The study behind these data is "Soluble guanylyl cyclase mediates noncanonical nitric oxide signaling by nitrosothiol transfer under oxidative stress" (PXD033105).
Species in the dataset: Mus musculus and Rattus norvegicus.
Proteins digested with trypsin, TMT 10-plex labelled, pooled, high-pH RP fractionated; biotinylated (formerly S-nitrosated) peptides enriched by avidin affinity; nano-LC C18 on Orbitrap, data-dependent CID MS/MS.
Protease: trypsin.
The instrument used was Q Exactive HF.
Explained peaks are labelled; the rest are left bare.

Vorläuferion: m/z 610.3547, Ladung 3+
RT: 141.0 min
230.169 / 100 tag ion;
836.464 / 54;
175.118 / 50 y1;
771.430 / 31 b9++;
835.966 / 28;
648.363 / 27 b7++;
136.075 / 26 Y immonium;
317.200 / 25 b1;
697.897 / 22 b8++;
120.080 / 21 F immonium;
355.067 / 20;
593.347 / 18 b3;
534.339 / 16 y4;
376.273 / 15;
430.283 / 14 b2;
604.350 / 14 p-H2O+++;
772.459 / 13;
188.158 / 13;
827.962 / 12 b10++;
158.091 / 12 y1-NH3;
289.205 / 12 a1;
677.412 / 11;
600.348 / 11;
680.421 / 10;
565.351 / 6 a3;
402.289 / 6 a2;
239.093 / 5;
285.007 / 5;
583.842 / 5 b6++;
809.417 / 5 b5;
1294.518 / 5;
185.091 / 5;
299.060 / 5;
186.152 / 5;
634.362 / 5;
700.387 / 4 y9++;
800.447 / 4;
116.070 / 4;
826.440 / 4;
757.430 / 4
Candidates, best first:
  (+229.16)-SLYSEK(+229.16)EVFIR, high, 99%
Mods: a TMT 6/10/11-plex tag on the N-terminus and a TMT 6/10/11-plex tag on K6
Chemical formula: C79[13C]8H139N17[15N]2O23
Monoisotopic mass: 1828.0500 Da
Matched intensity: 65%
Order not fixed by the main ion series: S4-E5